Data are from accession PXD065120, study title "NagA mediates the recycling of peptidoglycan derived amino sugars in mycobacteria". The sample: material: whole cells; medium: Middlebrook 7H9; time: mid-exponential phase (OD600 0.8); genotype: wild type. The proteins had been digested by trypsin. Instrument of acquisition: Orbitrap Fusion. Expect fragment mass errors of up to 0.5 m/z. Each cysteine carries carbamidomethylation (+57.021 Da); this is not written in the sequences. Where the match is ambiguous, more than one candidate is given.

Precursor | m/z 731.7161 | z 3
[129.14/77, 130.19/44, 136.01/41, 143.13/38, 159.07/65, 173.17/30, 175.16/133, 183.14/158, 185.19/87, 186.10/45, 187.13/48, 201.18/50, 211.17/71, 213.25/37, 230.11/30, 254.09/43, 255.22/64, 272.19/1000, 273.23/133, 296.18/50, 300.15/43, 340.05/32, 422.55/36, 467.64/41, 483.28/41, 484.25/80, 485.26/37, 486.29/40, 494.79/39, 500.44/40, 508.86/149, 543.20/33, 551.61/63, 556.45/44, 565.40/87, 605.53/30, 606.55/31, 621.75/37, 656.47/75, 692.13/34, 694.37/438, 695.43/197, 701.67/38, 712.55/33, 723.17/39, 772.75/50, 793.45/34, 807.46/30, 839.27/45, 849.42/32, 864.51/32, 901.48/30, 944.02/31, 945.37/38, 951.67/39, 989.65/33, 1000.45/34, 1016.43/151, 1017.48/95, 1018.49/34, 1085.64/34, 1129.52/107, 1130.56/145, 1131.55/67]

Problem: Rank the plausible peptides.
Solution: TPFHPYSDALLSAVPIPDPR, near certain, 99%

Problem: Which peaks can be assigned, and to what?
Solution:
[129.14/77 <?>, 130.19/44 <?>, 136.01/41 <imm. Y>, 143.13/38 <?>, 159.07/65 <?>, 173.17/30 <?>, 175.16/133 <y1>, 183.14/158 <?>, 185.19/87 <?>, 186.10/45 <?>, 187.13/48 <?>, 201.18/50 <?>, 211.17/71 <?>, 213.25/37 <?>, 230.11/30 <?>, 254.09/43 <?>, 255.22/64 <?>, 272.19/1000 <y2>, 273.23/133 <?>, 296.18/50 <?>, 300.15/43 <?>, 340.05/32 <?>, 422.55/36 <?>, 467.64/41 <?>, 483.28/41 <b4>, 484.25/80 <y4>, 485.26/37 <?>, 486.29/40 <?>, 494.79/39 <?>, 500.44/40 <?>, 508.86/149 <b9++>, 543.20/33 <?>, 551.61/63 <?>, 556.45/44 <?>, 565.40/87 <b10++>, 605.53/30 <?>, 606.55/31 <?>, 621.75/37 <b11++>, 656.47/75 <?>, 692.13/34 <?>, 694.37/438 <y6>, 695.43/197 <y6 13C>, 701.67/38 <?>, 712.55/33 <?>, 723.17/39 <?>, 772.75/50 <?>, 793.45/34 <y7>, 807.46/30 <y15++>, 839.27/45 <?>, 849.42/32 <?>, 864.51/32 <y8>, 901.48/30 <?>, 944.02/31 <?>, 945.37/38 <b8>, 951.67/39 <?>, 989.65/33 <?>, 1000.45/34 <?>, 1016.43/151 <b9>, 1017.48/95 <b9 13C>, 1018.49/34 <?>, 1085.64/34 <?>, 1129.52/107 <b10>, 1130.56/145 <?>, 1131.55/67 <?>]

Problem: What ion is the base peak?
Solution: The m/z 272.19 peak is y2, meaning the last 2 residues (PR), charge 1+.

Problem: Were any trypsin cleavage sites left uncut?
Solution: No.